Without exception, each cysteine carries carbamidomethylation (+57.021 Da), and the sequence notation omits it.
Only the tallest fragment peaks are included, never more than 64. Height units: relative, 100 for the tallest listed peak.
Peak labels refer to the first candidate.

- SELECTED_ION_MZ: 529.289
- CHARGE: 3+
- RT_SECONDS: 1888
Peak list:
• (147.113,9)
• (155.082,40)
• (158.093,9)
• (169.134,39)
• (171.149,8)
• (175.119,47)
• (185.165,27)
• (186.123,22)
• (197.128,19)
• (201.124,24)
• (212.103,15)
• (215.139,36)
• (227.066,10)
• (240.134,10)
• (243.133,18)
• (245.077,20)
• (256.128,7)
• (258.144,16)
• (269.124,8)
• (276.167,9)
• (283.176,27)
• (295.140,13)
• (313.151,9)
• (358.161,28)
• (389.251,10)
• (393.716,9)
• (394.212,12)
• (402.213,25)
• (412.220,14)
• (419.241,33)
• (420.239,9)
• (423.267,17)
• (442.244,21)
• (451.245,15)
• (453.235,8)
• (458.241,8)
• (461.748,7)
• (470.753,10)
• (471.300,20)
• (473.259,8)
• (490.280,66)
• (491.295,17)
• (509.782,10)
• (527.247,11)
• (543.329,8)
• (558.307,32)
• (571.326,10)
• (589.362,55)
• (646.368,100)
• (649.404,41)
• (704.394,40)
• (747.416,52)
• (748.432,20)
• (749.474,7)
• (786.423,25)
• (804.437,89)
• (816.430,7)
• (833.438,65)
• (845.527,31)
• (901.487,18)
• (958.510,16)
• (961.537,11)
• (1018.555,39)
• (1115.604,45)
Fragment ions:
- 175.12: y1 +R
- 276.17: y2 +T
- 389.25: y3 +L
- 589.36: y5 +VT
- 704.39: y6 +D
- 833.44: y7 +E
- 961.54: y8 +K
- 1018.56: y9 +G
- 509.78: y9^2
- 1115.60: y10 +P
- 558.31: y10^2
- 243.13: b2 +IE
- 358.16: b3 +D
- 158.09: y1-NH3
- 186.12: y3-H2O^2
- 453.24: b4-H2O
- 215.14: a2
- 283.18: PGK internal
- 412.22: PGKE internal
- 527.25: PGKED internal
Candidate peptides:
- IEDIPGKEDVTLTR 90%
Formula: C68H116N18O25 | Calculated mass: 1584.8359 Da | Share of listed intensity explained: 36% | Cleavages seen: 11 of 13 | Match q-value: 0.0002 | Source protein: Mitochondrial acidic protein mam33 (MMYC01_208222, A0A175VTP0) | Location: 103-116 | Protein's organism: Madurella mycetomatis | Precursor neutral mass: 1584.845 Da | Order not fixed by the main ion series: I1-E2, V10-T11

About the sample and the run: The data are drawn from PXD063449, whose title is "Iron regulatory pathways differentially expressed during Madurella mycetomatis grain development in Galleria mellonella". The sample analysed here came from Madurella mycetomatis. The peptides come from proteins digested with trypsin. Which instrument and fragmentation? Q Exactive and HCD.